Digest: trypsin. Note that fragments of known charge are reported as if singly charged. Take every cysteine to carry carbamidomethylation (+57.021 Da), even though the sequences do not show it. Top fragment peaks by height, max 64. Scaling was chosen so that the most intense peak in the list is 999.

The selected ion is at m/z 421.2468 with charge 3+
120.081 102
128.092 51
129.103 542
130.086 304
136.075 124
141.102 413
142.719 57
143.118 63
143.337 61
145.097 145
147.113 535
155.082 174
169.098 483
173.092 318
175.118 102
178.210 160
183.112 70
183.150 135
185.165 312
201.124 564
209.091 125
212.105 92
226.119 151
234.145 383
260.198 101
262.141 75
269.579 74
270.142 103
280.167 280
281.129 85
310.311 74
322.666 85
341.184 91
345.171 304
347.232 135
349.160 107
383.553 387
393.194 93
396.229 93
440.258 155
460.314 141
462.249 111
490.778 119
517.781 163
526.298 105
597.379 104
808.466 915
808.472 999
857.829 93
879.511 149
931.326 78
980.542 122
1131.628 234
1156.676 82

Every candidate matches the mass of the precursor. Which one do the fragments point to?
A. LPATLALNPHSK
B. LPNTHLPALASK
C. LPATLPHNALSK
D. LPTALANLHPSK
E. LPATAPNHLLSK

E. Number of matched b and y ions: 7 for A, 3 for B, 8 for C, 5 for D and 11 for E.

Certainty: high, 99%
Assigned peaks: y1-H2O at 129.10; y1-NH3 at 130.09; y1 at 147.11; a2 at 183.15; y2 at 234.15; int. PATA at 341.18; y3 at 347.23; int. PNH at 349.16; y11^3 at 383.55; b8-NH3^2 at 393.19; y7-NH3^2 at 396.23; y8^2 at 440.26; y4 at 460.31; int. PNHL at 462.25; y9^2 at 490.78; y10-NH3^2 at 517.78; y10^2 at 526.30; y5 at 597.38; y7 at 808.47; y8 at 879.51; y9 at 980.54; y11-NH3 at 1131.63